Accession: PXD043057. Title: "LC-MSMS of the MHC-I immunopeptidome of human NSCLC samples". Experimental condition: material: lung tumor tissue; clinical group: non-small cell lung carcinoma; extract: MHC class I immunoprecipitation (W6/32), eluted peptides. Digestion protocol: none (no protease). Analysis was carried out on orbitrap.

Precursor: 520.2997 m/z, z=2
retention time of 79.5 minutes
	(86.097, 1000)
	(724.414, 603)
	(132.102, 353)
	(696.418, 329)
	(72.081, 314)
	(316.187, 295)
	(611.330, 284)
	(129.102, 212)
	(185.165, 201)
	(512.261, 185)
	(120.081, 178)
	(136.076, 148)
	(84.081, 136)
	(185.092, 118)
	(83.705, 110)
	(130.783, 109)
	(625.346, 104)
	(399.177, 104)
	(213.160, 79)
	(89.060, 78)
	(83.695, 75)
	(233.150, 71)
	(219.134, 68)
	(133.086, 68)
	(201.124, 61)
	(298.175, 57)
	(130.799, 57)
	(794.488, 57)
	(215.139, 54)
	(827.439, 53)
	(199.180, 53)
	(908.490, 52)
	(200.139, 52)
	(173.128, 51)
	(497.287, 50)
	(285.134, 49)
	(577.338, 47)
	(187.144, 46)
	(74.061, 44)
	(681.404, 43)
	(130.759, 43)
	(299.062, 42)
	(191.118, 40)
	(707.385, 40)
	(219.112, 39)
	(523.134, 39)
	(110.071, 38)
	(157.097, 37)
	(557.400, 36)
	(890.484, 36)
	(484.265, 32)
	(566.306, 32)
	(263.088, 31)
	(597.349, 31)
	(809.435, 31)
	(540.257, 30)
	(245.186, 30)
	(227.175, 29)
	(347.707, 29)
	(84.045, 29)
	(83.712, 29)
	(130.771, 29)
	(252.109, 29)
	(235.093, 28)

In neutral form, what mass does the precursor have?
1038.585 Da, which is the difference m/z − 1.00728 multiplied by 2.

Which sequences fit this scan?
VLFHNLPSL - 99%

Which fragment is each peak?
- 72.081: imm. V
- 86.097: imm. L/I
- 110.071: imm. H
- 120.081: imm. F
- 132.102: y1
- 157.097: PS-28 internal
- 185.092: PS internal
- 185.165: a2
- 201.124: y2-18
- 213.160: b2
- 219.134: y2
- 252.109: HN internal
- 285.134: FH internal
- 298.175: y3-18
- 316.187: y3
- 399.177: FHN internal
- 497.287: b4
- 512.261: LFHN internal
- 611.330: b5
- 696.418: a6
- 707.385: b6-17
- 724.414: b6
- 809.435: y7-18
- 827.439: y7
- 890.484: b8-18
- 908.490: b8